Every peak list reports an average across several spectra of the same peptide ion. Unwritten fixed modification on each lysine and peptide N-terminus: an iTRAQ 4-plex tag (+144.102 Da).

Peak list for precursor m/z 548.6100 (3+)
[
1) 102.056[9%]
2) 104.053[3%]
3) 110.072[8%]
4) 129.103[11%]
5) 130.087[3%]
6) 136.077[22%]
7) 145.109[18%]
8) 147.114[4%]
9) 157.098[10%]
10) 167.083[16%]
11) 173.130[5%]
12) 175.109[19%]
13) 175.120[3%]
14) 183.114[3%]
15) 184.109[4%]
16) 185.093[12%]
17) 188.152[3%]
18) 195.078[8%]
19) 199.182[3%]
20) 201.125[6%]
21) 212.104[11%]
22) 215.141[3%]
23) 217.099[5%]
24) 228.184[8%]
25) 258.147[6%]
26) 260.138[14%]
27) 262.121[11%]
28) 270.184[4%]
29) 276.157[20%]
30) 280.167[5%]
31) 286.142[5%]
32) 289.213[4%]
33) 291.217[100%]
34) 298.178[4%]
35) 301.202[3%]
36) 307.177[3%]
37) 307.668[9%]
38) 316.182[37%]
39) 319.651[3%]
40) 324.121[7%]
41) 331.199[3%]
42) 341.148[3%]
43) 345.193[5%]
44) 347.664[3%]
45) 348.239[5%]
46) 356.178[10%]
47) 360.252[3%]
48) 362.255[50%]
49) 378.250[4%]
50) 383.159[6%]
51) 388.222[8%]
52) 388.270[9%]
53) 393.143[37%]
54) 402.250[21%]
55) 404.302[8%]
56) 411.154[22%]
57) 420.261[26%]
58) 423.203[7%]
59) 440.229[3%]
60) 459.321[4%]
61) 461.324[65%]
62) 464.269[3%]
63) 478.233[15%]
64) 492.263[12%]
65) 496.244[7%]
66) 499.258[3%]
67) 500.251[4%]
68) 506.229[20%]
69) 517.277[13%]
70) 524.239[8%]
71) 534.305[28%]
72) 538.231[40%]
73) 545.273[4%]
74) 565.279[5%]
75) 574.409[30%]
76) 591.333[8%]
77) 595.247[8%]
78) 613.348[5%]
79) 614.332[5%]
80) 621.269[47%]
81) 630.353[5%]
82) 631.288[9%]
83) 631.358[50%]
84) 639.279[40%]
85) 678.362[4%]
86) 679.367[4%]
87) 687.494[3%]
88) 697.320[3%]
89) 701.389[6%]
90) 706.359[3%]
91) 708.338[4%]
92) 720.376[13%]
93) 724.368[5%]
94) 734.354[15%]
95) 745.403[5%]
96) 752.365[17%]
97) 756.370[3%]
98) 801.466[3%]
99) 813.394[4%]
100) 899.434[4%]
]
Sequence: DYDTIFNPNEK (0.99)
Modified residues: only the fixed ones; Explained intensity: 48%; Bonds covered: 10 of 10; Order not fixed by the main ion series: none
Peak labels: 291.22 -> y1, 631.36 -> y4, 621.27 -> b4-H2O, 639.28 -> b4, 538.23 -> b3, 316.18 -> y4++, 534.31 -> y3, 420.26 -> y2, 136.08 -> Y immonium, 402.25 -> y2-H2O, 145.11 -> tag ion, 752.37 -> b5, 734.35 -> b5-H2O, 260.14 -> b1, 517.28 -> y3-NH3, 262.12 -> int(FN), 212.10 -> int(NP), 102.06 -> E immonium, 307.67 -> y4-NH3++, 423.20 -> b2, 613.35 -> y4-H2O, 724.37 -> a5, 614.33 -> y4-NH3, 745.40 -> y5, 184.11 -> int(NP-CO), 899.43 -> b6, 307.18 -> y4-H2O++, 341.15 -> int(PNE), 215.14 -> int(TI)

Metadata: The sample analysed here came from Plasmodium falciparum. Fragmented by HCD.